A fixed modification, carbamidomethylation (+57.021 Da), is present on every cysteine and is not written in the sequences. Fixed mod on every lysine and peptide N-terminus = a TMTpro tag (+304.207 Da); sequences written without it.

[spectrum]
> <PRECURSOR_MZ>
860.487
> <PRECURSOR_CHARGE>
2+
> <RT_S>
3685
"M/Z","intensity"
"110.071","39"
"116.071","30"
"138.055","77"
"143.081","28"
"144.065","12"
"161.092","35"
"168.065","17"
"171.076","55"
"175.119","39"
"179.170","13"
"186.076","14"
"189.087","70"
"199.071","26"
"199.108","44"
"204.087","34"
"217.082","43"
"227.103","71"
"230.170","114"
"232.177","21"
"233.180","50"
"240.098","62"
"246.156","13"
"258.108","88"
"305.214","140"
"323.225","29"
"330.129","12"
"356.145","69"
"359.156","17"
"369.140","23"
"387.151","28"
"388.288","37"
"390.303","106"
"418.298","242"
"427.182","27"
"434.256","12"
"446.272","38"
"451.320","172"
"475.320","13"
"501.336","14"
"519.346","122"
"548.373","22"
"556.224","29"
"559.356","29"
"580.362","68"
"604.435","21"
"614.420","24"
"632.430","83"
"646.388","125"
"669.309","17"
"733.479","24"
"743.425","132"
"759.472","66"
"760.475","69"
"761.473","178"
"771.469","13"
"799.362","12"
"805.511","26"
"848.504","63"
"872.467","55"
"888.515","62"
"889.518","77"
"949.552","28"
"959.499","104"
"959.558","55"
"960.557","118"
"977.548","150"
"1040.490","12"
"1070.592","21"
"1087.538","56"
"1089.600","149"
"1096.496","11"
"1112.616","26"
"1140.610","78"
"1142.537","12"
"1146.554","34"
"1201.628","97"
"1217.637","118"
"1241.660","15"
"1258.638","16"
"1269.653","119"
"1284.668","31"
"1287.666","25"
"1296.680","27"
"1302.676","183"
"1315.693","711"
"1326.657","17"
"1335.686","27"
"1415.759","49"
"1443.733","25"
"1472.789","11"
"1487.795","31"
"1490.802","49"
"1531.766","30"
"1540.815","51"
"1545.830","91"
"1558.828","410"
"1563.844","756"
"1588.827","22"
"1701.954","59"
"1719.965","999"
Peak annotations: 305.214 -> whole tag, 390.303 -> a1, 418.298 -> b1, 451.320 -> y1, 501.336 -> b2-H2O, 519.346 -> b2, 580.362 -> y2, 604.435 -> a3, 614.420 -> b3-H2O, 632.430 -> b3, 733.479 -> a4, 743.425 -> y3, 761.473 -> b4, 848.504 -> b5, 872.467 -> y4, 949.552 -> a6, 959.499 -> y5, 977.548 -> b6, 1112.616 -> a7, 1140.610 -> b7, 1201.628 -> y7, 1241.660 -> a8, 1269.653 -> b8, 1284.668 -> y8-H2O, 1302.676 -> y8, 1719.965 -> precursor
Peptide call: ITLESEYEK
Confidence: firm, 99%
Modifications: only the fixed ones
Intensity explained: 40%
Backbone bonds with an ion: 8 of 8
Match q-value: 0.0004
Neutral mass: 1718.959 Da
Stretches of unproven order: none

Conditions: This one is from Rattus norvegicus. Sample details: material: hippocampus; time: young adult (8 weeks old at start); tmt mix: ethanol gavage and water gavage rats; fraction: 23. Protein cleavage by trypsin. Acquired on Q Exactive HF.